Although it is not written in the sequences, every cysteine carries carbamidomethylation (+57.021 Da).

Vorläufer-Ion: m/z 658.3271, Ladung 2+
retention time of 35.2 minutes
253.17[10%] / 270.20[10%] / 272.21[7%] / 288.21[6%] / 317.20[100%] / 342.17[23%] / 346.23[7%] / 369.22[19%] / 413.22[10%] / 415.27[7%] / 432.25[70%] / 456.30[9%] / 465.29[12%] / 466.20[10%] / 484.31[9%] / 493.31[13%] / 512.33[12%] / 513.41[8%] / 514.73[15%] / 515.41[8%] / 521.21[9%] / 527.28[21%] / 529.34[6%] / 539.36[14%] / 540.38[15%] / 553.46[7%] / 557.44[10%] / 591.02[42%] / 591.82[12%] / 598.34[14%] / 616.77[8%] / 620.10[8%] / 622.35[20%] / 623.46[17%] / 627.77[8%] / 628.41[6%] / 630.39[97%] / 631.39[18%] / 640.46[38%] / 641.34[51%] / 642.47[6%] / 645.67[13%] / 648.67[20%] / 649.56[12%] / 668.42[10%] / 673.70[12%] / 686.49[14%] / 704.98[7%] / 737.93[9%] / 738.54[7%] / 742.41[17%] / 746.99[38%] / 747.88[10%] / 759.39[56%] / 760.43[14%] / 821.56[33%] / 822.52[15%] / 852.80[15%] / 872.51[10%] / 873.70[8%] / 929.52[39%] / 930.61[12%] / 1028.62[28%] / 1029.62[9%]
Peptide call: WTVGLEPCTPR (0.99)
Modified residues: only the fixed ones | Theoretical neutral mass: 1314.6391 Da | Precursor error: +0.4 ppm | Explained intensity: 34% | Bond coverage: 6 of 10 | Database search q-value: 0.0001 | Protein: Uncharacterized protein (Tb05.1P6.750, Q57ZP8)
Fragment matches: 630.39 = y5, 759.39 = y6, 929.52 = y8, 1028.62 = y9, 369.22 = b3-H2O, 631.39 = y5 isotope, 742.41 = y6-NH3, 686.49 = b6, 760.43 = y6 isotope, 539.36 = b5-H2O, 930.61 = y8 isotope, 465.29 = y8^2+, 872.51 = y7, 668.42 = b6-H2O, 270.20 = b2-H2O, 557.44 = b5, 1029.62 = y9 isotope, 272.21 = y2, 529.34 = a5, 288.21 = b2

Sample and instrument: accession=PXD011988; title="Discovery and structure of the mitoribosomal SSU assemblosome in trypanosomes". Sample source (organism): Trypanosoma brucei brucei TREU927. Experimental condition: strain: TREU927; material: affinity-purified mitoribosomal small subunit assembly intermediate. The proteins had been digested by trypsin. Data were collected on LTQ Orbitrap Elite. Fragment tolerance: 0.5 m/z.